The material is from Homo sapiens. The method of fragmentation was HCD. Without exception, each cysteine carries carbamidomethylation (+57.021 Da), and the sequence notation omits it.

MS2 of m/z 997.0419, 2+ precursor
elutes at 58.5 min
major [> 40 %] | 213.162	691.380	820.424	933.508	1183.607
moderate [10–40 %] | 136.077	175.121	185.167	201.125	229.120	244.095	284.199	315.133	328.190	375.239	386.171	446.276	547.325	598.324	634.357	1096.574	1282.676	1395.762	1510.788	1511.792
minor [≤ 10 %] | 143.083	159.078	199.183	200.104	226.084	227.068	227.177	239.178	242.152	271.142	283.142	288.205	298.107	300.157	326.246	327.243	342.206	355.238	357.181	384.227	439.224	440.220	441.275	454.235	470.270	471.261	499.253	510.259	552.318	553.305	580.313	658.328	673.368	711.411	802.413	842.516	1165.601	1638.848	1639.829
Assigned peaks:
136.077 → immonium Y
143.083 → int(AA)
159.078 → int(AS)
175.121 → y1
185.167 → a2
200.104 → int(AQ)
201.125 → int(SL)
213.162 → b2
229.120 → int(DL)
242.152 → int(VAA)
244.095 → int(QD)
271.142 → int(AAQ)
284.199 → b3
288.205 → y2
300.157 → int(LEG)
315.133 → int(AQD)
327.243 → a4
328.190 → int(DLV)
355.238 → b4
357.181 → int(QDL)
375.239 → y3
386.171 → int(AAQD)
446.276 → y4
547.325 → y5
580.313 → b6-H2O
598.324 → b6
634.357 → y6
673.368 → y7-H2O
691.380 → y7
711.411 → b7
802.413 → y8-H2O
820.424 → y8
933.508 → y9
1096.574 → y10
1165.601 → y11-H2O
1183.607 → y11
1282.676 → y12
1395.762 → y13
1510.788 → y14
1511.792 → y14 isotope
1638.848 → y15
ID: LVAAQDLVSYLEGSTASLR
Certainty: 0.99
Calculated mass: 1992.0528 Da
Intensity explained: 85%
Taxon: Homo sapiens
Observed mass: 1992.069 Da